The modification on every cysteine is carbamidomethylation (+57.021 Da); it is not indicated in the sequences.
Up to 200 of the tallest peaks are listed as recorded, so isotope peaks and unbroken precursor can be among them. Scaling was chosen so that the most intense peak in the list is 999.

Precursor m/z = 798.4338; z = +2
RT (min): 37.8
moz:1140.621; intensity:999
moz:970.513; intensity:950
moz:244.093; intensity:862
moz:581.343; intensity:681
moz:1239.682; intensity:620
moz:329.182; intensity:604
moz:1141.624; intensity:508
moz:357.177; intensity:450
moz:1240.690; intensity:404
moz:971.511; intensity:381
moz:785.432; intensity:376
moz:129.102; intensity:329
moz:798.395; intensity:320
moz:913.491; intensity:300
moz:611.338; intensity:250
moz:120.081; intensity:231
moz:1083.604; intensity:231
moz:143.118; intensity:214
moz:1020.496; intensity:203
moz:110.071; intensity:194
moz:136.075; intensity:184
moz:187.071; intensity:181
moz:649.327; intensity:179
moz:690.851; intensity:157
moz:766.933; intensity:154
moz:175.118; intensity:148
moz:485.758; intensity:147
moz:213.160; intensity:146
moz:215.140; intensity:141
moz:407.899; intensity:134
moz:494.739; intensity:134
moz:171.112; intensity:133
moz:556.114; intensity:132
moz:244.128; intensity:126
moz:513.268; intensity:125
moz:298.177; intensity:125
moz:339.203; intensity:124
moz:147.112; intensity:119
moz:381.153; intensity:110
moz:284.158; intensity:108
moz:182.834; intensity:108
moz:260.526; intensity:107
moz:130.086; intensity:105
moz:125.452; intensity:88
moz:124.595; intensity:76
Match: DAGIVGLGGAGFPTHVK
Match probability: 0.99
Alternatives: none found
Modifications: none
Formula: C72H114N20O21
Calculated monoisotopic mass: 1594.8467 Da
Precursor error: +3.9 ppm
Share of listed intensity explained: 77%
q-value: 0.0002
Source protein: Ion-translocating oxidoreductase complex subunit C (rnfC, B0MDN1)
Peaks accounted for:
- Imm-H, 110.071
- Imm-F, 120.081
- y1-H2O, 129.102
- y1-NH3, 130.086
- internal-GI-CO, 143.118
- y1, 147.112
- internal-GI, 171.112
- b2, 187.071
- internal-IV, 213.160
- b3, 244.093
- a4, 329.182
- b4, 357.177
- y10²⁺, 485.758
- b6, 513.268
- y5, 581.343
- y13-H2O²⁺, 611.338
- y7, 785.432
- y9, 913.491
- y10, 970.513
- y10+i, 971.511
- y11, 1083.604
- y12, 1140.621
- y12+i, 1141.624
- y13, 1239.682
- y13+i, 1240.690

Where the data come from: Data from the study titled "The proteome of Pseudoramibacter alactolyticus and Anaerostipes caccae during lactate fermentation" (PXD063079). The study's record names Anaerostipes caccae and Pseudoramibacter alactolyticus. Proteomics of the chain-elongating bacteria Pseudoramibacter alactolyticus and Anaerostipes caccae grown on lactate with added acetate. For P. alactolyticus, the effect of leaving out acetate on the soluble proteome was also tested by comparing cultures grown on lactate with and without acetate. Conditions of this sample: material: cells; time: mid-exponential phase. Peptides were produced with trypsin as the protease. Acquired on Q Exactive with HCD.